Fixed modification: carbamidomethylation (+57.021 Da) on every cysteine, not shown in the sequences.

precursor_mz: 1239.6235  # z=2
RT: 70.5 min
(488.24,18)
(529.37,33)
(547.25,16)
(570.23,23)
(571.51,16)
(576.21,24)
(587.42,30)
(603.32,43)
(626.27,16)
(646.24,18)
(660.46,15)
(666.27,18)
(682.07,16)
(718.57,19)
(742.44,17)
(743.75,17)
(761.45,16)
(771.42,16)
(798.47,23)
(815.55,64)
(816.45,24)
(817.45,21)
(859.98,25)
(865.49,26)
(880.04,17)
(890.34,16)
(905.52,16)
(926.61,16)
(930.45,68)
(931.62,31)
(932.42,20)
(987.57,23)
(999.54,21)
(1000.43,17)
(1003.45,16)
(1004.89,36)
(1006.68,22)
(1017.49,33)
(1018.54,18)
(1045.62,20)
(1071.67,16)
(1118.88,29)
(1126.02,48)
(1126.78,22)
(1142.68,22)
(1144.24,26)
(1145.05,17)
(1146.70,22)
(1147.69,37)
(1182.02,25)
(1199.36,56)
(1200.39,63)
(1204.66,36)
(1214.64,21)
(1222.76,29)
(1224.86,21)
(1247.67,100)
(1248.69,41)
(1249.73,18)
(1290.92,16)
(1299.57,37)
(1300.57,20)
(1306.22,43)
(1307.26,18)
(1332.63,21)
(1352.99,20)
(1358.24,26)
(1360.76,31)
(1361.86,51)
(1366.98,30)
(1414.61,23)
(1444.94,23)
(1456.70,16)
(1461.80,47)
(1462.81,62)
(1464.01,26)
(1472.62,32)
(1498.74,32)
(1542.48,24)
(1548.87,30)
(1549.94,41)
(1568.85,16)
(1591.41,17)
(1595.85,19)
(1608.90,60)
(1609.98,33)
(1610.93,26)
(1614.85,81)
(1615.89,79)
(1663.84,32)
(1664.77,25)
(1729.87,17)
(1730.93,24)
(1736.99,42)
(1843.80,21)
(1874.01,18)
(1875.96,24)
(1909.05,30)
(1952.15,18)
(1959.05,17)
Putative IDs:
* IDLEVGDKFTITTDDIVGNQER	99%
PTMs: none
Elemental formula: C106H172N28O40
Monoisotopic mass: 2477.2286 Da
Precursor mass error: +1.6 ppm
Explained intensity: 33%
Bond coverage: 13 of 21
Measured neutral mass: 2477.232 Da
Identified fragments: y5 at 603.32; b7 at 742.44; y7-NH3 at 798.47; y7 at 815.55; y7 13C at 816.45; y16 2+ at 926.61; y8 at 930.45; y8 13C at 931.62; b9-H2O at 999.54; y18 2+ at 1004.89; b9 at 1017.49; b9 13C at 1018.54; y9 at 1045.62; y10 at 1146.70; b11-NH3 at 1214.64; y11 at 1247.67; y11 13C at 1248.69; y12 at 1360.76; y13 at 1461.80; b14 at 1548.87; y14 at 1608.90; y14 13C at 1609.98; b15 at 1663.84; b15 13C at 1664.77; y15 at 1736.99; b17 at 1875.96; y17 at 1909.05

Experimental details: Species: Cutibacterium granulosum DSM 20700. Protein digestion was performed with trypsin. Peptides were fragmented with CID and the spectra were recorded on Orbitrap Fusion Lumos. Expect fragment mass errors of up to 0.5 m/z.